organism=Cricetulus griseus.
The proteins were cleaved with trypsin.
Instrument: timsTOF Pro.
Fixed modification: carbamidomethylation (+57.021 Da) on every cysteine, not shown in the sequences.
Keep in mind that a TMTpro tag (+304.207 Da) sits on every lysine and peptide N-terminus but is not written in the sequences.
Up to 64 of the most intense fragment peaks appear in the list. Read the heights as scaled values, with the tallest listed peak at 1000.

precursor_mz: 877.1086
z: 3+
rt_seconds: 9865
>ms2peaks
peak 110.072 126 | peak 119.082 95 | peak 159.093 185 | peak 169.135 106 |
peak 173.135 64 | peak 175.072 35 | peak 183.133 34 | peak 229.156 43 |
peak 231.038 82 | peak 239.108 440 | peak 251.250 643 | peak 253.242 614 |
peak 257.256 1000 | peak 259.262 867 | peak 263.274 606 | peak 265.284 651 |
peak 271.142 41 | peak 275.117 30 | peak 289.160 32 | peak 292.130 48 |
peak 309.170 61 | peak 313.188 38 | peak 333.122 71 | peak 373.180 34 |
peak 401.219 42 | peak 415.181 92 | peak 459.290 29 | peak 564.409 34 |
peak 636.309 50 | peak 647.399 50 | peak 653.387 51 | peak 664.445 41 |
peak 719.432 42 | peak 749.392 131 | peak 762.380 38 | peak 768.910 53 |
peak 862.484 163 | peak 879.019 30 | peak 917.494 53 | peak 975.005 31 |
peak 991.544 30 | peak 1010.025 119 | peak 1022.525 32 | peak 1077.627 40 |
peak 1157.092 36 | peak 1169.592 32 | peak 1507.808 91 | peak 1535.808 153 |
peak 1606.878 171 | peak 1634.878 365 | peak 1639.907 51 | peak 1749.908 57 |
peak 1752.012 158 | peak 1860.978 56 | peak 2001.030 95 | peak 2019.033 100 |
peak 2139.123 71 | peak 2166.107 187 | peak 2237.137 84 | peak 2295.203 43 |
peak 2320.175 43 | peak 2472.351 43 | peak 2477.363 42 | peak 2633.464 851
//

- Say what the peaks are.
  * 1634.88 = b12
* 2166.11 = b17
* 159.09 = imm. W
* 1606.88 = a12
* 862.48 = b5
* 1535.81 = b11
* 749.39 = b4
* 110.07 = imm. H
* 1010.03 = b16(2+)
* 2019.03 = b16
* 2001.03 = b16-H2O
* 1507.81 = a11
* 2237.14 = b18
* 1860.98 = b14
* 636.31 = b3
* 292.13 = y2
* 2320.18 = b19-H2O
* 1169.59 = b19(2+)

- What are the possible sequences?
  CNGLLPVWGPHVPESAFATCL
Assignment confidence: near certain

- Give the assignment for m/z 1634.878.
  The peak at m/z 1634.878 is b12: the first 12 residues (CNGLLPVWGPHV), charge 1+.

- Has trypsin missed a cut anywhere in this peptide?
  No missed cleavages.

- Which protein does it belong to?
  E3 ubiquitin-protein ligase UBR4 isoform X2 (Ubr4, A0A9J7FF48), residues 4966 to 4986 (shared; other genes: 1).

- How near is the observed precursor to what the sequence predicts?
  The m/z calculates to 877.1124, so the error is -4.3 ppm.